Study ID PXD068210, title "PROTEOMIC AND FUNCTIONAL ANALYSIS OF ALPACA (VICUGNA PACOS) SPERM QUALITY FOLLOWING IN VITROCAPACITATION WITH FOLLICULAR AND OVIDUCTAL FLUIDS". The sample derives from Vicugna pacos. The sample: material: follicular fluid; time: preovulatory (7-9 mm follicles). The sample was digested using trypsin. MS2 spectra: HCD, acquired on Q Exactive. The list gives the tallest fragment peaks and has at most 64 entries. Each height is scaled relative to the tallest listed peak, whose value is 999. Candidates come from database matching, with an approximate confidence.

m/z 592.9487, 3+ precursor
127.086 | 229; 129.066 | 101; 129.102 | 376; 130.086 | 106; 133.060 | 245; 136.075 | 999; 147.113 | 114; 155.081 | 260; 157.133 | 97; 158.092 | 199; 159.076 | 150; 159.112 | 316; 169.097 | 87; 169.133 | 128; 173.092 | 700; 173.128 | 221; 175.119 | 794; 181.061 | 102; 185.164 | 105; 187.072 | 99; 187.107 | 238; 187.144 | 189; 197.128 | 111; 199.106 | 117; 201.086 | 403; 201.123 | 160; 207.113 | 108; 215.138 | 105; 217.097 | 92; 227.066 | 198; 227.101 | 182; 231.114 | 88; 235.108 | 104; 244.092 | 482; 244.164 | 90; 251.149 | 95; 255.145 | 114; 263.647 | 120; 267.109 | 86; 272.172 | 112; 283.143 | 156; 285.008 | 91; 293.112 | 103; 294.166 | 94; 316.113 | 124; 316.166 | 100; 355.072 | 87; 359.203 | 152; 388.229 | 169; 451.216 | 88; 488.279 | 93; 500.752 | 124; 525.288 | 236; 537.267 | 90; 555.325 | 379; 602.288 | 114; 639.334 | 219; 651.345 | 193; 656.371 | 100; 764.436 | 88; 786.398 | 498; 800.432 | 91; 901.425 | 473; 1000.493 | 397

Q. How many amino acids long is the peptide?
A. 15 residues in total.

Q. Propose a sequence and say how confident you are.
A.
1) AEDQFSVVDFNHNVR, 0.99

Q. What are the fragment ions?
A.
| m/z | ion |
|---|---|
| 158.092 | y1-NH3 |
| 173.092 | a2 |
| 175.119 | y1 |
| 201.086 | b2 |
| 316.113 | b3 |
| 388.229 | y3 |
| 451.216 | y7++ |
| 500.752 | y8++ |
| 525.288 | y4 |
| 639.334 | y5 |
| 786.398 | y6 |
| 901.425 | y7 |
| 1000.493 | y8 |

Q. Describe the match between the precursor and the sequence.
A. Theoretical m/z 592.9482; mass error +0.9 ppm.

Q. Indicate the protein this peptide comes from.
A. Inter-alpha-trypsin inhibitor heavy chain H2 (ITIH2, A0A6I9IIY0), residues 342 to 356.